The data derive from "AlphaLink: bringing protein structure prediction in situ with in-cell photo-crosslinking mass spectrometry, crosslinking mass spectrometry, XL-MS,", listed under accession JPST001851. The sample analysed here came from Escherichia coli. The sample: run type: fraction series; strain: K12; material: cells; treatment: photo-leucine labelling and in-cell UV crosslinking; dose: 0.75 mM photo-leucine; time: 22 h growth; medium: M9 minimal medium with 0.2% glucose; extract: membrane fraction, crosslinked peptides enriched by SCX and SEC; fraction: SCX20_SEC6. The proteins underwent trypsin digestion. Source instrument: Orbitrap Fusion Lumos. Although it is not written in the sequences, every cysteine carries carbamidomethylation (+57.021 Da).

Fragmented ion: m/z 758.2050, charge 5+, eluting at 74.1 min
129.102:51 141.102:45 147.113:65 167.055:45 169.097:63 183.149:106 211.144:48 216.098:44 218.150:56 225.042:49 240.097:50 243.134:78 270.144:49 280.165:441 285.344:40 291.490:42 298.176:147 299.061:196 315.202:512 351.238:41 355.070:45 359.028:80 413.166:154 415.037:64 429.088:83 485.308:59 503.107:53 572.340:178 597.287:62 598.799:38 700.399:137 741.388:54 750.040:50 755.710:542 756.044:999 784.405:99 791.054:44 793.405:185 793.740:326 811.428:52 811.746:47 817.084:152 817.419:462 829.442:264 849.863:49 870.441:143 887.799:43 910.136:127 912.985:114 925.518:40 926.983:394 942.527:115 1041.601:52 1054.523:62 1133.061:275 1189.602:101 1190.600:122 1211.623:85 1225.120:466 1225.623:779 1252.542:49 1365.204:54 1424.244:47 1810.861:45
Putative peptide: LIDIRDADEYLREHIPEADLAPLSVLEQSGLPAK [fairly confident, 90%]
Modifications: none
Formula: C168H272N44O55
Precursor error: +1.2 ppm
Explained intensity: 70%
Organism: Escherichia coli
Observed mass: 3785.989 Da
Stretches of unproven order: L1-H14, P16-D19, P22-S24, G30-L31
Marked peaks: y1-18 = 129.102, internal AP-28 = 141.102, y1 = 147.113, internal AP = 169.097, internal IP-28 = 183.149, internal IP = 211.144, internal QS = 216.098, y2 = 218.150, internal LE = 243.134, y3-17 = 298.176, y3 = 315.202, internal PEAD = 413.166, y5 = 485.308, y6 = 572.340, internal PEADLA = 597.287, y7 = 700.399, b19^3+ = 755.710, b19^3+ isotope = 756.044, b20^3+ = 793.405, b20^3+ isotope = 793.740, y8-18 = 811.428, b21^3+ = 817.084, y8 = 829.442, b14^2+ = 870.441, b15^2+ = 926.983, y9 = 942.527, y10 = 1041.601, b19^2+ = 1133.061, b20^2+ = 1189.602, b21^2+ = 1225.120, b21^2+ isotope = 1225.623, b24-17^2+ = 1365.204